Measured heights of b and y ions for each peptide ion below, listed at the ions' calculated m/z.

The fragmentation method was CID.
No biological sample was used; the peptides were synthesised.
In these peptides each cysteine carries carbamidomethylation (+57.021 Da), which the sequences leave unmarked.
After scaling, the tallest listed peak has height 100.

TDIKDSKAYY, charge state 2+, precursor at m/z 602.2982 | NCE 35
182.081 2 y1+
217.082 5 b2+
330.166 3 b3+
345.145 12 y2+
394.711 2 b7++
430.230 1 b8++
437.719 8 y7++
458.261 2 b4+
494.261 100 y8++
511.761 29 b9++
544.277 2 y4+
551.774 3 y9++
573.288 8 b5+
631.309 9 y5+
660.320 2 b6+
746.336 24 y6+
788.415 10 b7+
859.452 11 b8+
874.430 16 y7+
987.515 5 y8+
1022.515 4 b9+

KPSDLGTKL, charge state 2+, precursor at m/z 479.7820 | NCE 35
226.155 23 b2+
260.197 16 y2+
299.663 3 b6++
350.187 3 b7++
361.245 6 y3+
414.235 55 b8++
415.735 26 y8++
418.266 13 y4+
428.214 52 b4+
531.350 61 y5+
541.298 10 b5+
598.320 13 b6+
646.377 6 y6+
699.367 100 b7+
733.409 26 y7+
827.462 29 b8+
830.462 90 y8+

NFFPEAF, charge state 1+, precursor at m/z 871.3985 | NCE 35
409.187 9 b3+
463.219 100 y4+
610.287 28 y5+
635.282 4 b5+
706.320 51 b6+
757.356 2 y6+

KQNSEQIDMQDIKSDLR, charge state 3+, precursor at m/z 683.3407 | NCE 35
288.203 36 y2+
366.224 2 y6++
423.738 2 y7++
487.767 1 y8++
490.262 5 y4+
553.287 10 y9++
587.278 2 b5+
610.801 4 y10++
618.357 7 y5+
659.291 3 b11++
667.343 4 y11++
715.337 2 b6+
731.441 6 y6+
779.880 1 b13++
795.893 2 y13++
823.396 2 b14++
828.421 4 b7+
839.409 4 y14++
846.468 5 y7+
880.910 100 b15++
896.431 11 y15++
937.452 1 b16++
943.448 10 b8+
960.460 14 y16++
974.527 2 y8+
1074.488 1 b9+
1105.567 2 y9+
1202.547 1 b10+
1220.594 2 y10+
1317.574 3 b11+
1430.658 2 b12+

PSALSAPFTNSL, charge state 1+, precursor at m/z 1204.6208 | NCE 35
369.213 1 b4+
434.225 2 y4+
527.282 4 b6+
581.293 2 y5+
624.335 2 b7+
678.346 100 y6+
749.383 18 y7+
771.404 5 b8+
836.415 8 y8+
872.451 6 b9+
949.499 4 y9+
986.494 9 b10+
1020.536 6 y10+
1073.526 21 b11+

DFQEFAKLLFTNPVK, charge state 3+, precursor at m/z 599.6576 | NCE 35
263.103 4 b2+
343.234 4 y3+
353.200 10 y6++
391.161 2 b3+
409.742 5 y7++
433.706 6 b7++
457.277 8 y4+
466.284 3 y8++
490.248 15 b8++
520.204 4 b4+
530.332 6 y9++
546.790 59 b9++
558.325 22 y5+
565.850 7 y10++
620.324 11 b10++
639.384 8 y11++
667.272 3 b5+
670.848 8 b11++
703.906 30 y12++
705.393 100 y6+
727.869 2 b12++
738.309 8 b6+
767.935 52 y13++
776.396 3 b13++
818.477 12 y7+
825.930 8 b14++
866.404 8 b7+
931.561 3 y8+
979.488 25 b8+
1092.572 6 b9+

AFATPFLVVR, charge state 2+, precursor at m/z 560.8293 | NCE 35
175.119 2 y1+
219.113 20 b2+
274.187 6 y2+
290.150 10 b3+
365.734 7 y6++
373.256 17 y3+
391.198 50 b4+
416.258 7 y7++
451.777 3 y8++
486.340 2 y4+
488.250 3 b5+
525.311 3 y9++
633.408 2 y5+
730.461 100 y6+
748.403 3 b7+
831.509 20 y7+
847.471 6 b8+
902.546 45 y8+
946.540 3 b9+

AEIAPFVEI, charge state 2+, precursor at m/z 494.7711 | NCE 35
201.087 14 b2+
261.145 22 y2+
314.171 22 b3+
360.213 82 y3+
385.208 86 b4+
482.261 12 b5+
507.281 10 y4+
604.334 100 y5+
629.329 24 b6+
675.371 27 y6+
728.398 69 b7+
788.455 12 y7+
857.440 84 b8+

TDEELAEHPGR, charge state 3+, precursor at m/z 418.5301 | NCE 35
175.119 6 y1+
217.082 24 b2+
232.140 1 y2+
233.630 4 y4++
298.151 4 y5++
329.193 14 y3+
333.670 14 y6++
346.124 6 b3+
390.212 30 y7++
454.733 19 y8++
463.199 2 b8++
466.252 6 y4+
475.167 16 b4+
519.254 100 y9++
540.236 3 b10++
576.768 24 y10++
588.251 4 b5+
595.295 3 y5+
666.332 3 y6+

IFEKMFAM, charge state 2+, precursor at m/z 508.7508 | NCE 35
150.058 8 y1+
221.095 9 y2+
261.160 36 b2+
314.153 3 y5++
368.164 5 y3+
390.202 9 b3+
398.707 4 b6++
434.225 38 b7++
452.209 19 y7++
499.204 69 y4+
518.297 5 b4+
627.299 15 y5+
649.338 6 b5+
756.342 100 y6+
796.406 13 b6+
867.443 49 b7+
903.410 13 y7+

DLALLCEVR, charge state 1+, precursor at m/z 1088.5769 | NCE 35
403.230 2 y3+
413.239 2 b4+
526.324 2 b5+
563.261 1 y4+
676.345 2 y5+
686.354 2 b6+
789.429 2 y6+
815.397 2 b7+
860.466 4 y7+
914.465 1 b8+
973.550 100 y8+

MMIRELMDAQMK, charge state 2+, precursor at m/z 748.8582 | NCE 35
263.088 2 b2+
278.153 10 y2+
376.172 2 b3+
387.704 4 b6++
406.212 2 y3+
477.249 57 y4+
510.737 5 b8++
532.273 7 b4+
546.256 6 b9++
561.276 3 y9++
592.276 9 y5+
610.285 4 b10++
617.818 5 y10++
661.316 5 b5+
675.805 4 b11++
683.338 3 y11++
723.316 8 y6+
774.400 11 b6+
836.400 4 y7+
905.441 15 b7+
965.443 5 y8+
1020.468 100 b8+
1091.505 16 b9+
1121.544 1 y9+
1219.563 32 b10+
1350.604 19 b11+

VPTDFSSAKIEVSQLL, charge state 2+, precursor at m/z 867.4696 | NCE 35
245.186 2 y2+
373.245 1 y3+
413.203 5 b4+
460.277 7 y4+
523.779 2 b10++
559.345 4 y5+
560.271 10 b5+
637.835 4 b12++
647.304 8 b6+
681.351 3 b13++
688.388 13 y6+
718.885 1 y13++
734.336 8 b7+
745.380 49 b14++
769.409 5 y14++
801.922 100 b15++
805.373 19 b8+
817.935 11 y15++
929.567 16 y8+
933.468 9 b9+
1000.604 3 y9+
1046.552 16 b10+
1087.636 10 y10+
1174.668 10 y11+
1175.594 31 b11+
1274.663 42 b12+
1321.736 6 y12+
1361.695 8 b13+
1436.763 1 y13+
1489.753 5 b14+
1537.811 2 y14+